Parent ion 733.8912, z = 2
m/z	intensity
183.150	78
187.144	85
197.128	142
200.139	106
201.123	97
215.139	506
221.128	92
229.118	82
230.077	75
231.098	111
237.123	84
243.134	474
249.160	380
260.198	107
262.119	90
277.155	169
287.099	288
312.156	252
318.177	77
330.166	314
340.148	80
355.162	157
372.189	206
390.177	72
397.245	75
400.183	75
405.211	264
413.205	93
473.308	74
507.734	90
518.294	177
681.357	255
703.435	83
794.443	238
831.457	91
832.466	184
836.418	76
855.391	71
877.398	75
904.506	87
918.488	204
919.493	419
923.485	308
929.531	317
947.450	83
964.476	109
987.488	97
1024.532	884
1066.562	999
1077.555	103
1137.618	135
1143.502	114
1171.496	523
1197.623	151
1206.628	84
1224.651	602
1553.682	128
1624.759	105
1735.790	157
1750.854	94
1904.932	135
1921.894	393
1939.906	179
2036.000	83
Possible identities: {"LESITELYLSGNK": "99%"}
Elemental formula: C65H107N15O23
Precursor error: +1.0 ppm
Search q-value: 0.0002
Protein match: Adenylate cyclase (CYR1, P08678)
Position in protein: 1209-1221
Observed mass: 1465.768 Da
Residues whose order the peaks leave open: L1-E2, N12-K13
Marked peaks:
  318.177 y3
  405.211 y4
  518.294 y5
  681.357 y6
  794.443 y7
  923.485 y8
  1024.532 y9
  1137.618 y10
  1224.651 y11
  243.134 b2
  330.166 b3
  1206.628 b11
  312.156 b3-H2O
  215.139 a2
  372.189 int. LSGN

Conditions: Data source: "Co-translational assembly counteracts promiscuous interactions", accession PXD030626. The specimen is from Saccharomyces cerevisiae. The sample: material: affinity pull-down eluate. The digesting enzyme was trypsin. Instrument = Orbitrap Fusion Lumos. Where isotope peaks gave a fragment's charge, it was converted to its singly charged m/z.